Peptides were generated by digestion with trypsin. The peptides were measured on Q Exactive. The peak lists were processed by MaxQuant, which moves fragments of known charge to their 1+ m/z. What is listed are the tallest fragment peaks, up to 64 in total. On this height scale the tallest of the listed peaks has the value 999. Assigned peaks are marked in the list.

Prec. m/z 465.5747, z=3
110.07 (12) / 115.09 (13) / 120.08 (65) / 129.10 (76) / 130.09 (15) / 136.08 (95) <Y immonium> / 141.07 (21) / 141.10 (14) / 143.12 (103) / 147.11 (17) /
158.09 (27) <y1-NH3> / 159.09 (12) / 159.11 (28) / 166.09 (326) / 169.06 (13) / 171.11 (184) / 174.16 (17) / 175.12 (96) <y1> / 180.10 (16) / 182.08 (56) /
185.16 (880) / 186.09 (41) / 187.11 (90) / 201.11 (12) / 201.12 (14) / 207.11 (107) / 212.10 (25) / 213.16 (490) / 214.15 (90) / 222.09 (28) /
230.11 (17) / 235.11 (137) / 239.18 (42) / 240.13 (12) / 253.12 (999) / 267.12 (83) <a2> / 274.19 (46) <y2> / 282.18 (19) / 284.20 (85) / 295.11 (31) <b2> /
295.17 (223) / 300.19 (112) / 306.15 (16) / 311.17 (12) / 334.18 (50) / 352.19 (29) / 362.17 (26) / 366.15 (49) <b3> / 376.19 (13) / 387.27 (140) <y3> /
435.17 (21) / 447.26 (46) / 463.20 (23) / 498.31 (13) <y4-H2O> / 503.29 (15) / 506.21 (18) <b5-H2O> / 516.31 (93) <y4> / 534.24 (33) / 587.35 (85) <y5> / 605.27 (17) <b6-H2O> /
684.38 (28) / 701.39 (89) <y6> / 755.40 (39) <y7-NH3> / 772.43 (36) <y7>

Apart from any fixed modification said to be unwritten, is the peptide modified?
No, there is none to report.

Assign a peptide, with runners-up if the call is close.
MYAASVANAELVR
Estimated probability: 99%

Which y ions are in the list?
y1, y2, y3, y4, y5, y6 and y7.

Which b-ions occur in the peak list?
b2 and b3.

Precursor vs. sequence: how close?
The expected m/z is 465.5747, making the error -0.1 ppm.